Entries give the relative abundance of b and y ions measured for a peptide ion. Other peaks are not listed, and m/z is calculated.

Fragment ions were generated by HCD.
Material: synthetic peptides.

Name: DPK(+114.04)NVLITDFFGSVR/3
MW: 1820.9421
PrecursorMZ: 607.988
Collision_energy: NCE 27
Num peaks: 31
175.119 50 y1
213.087 10 b2
274.187 20 y2
283.158 60 y5²⁺
334.672 40 b5²⁺
356.692 80 y6²⁺
361.219 70 y3
391.214 200 b6²⁺
418.241 759 y4
447.756 140 b7²⁺
455.225 50 b3
464.730 90 y8²⁺
498.280 90 b8²⁺
521.272 50 y9²⁺
555.793 110 b9²⁺
565.309 849 y5
569.268 30 b4
629.327 40 b10²⁺
668.336 340 b5
702.862 20 b11²⁺
712.378 589 y6
781.420 879 b6
805.438 20 y13²⁺
827.405 609 y7
894.504 310 b7
928.452 999 y8
995.552 60 b8
1041.536 290 y9
1110.579 110 b9
1154.620 20 y10
1257.647 60 b10

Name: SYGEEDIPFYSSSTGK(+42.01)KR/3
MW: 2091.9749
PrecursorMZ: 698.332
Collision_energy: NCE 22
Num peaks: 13
251.103 140 b2
308.124 40 b3
437.167 40 b4
566.209 10 b5
650.338 270 y11²⁺
681.236 10 b6
706.880 80 y12²⁺
764.394 150 y13²⁺
794.320 20 b7
828.915 270 y14²⁺
893.436 90 y15²⁺
921.947 999 y16²⁺
1299.669 20 y11

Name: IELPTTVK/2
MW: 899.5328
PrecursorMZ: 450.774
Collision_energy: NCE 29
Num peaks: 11
147.113 50 y1
243.134 999 b2
246.181 30 y2
273.168 70 y5²⁺
329.710 50 y6²⁺
347.229 70 y3
356.218 40 b3
448.277 50 y4
545.329 889 y5
658.413 999 y6
787.456 569 y7

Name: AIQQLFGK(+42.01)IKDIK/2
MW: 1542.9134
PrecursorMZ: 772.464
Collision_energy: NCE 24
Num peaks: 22
147.113 260 y1
185.128 70 b2
260.197 829 y2
313.187 260 b3
375.224 250 y3
441.246 280 b4
503.319 200 y4
554.330 300 b5
616.403 180 y5
642.869 180 b11²⁺
680.403 809 y11²⁺
701.398 140 b6
736.945 70 y12²⁺
786.508 60 y6
843.530 470 y7
990.598 929 y8
1041.609 180 b9
1103.682 410 y9
1231.741 340 y10
1284.731 999 b11
1359.799 70 y11
1397.815 290 b12

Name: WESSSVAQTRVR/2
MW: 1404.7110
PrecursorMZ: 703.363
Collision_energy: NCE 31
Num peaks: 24
175.119 420 y1
274.187 90 y2
316.129 350 b2
365.720 50 y6²⁺
403.161 100 b3
415.254 40 y7²⁺
430.288 20 y3
458.770 70 y8²⁺
490.193 20 b4
502.286 50 y9²⁺
531.336 50 y4
545.802 999 y10²⁺
577.225 20 b5
610.323 110 y11²⁺
659.395 50 y5
676.294 20 b6
730.432 160 y6
829.500 50 y7
916.532 40 y8
1003.564 60 y9
1090.596 210 y10
1132.538 70 b10
1219.639 30 y11
1231.607 110 b11

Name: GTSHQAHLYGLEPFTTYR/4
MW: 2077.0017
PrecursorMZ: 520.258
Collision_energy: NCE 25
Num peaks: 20
270.642 40 y4²⁺
338.182 40 y2
360.165 30 b7²⁺
392.703 240 y6²⁺
416.707 30 b8²⁺
439.230 130 y3
498.238 50 b9²⁺
526.749 250 b10²⁺
540.278 440 y4
583.291 320 b11²⁺
647.812 999 b12²⁺
687.346 110 y5
696.339 140 b13²⁺
719.322 20 b7
769.873 40 b14²⁺
784.399 110 y6
832.406 20 b8
995.469 10 b9
1052.491 10 b10
1165.575 10 b11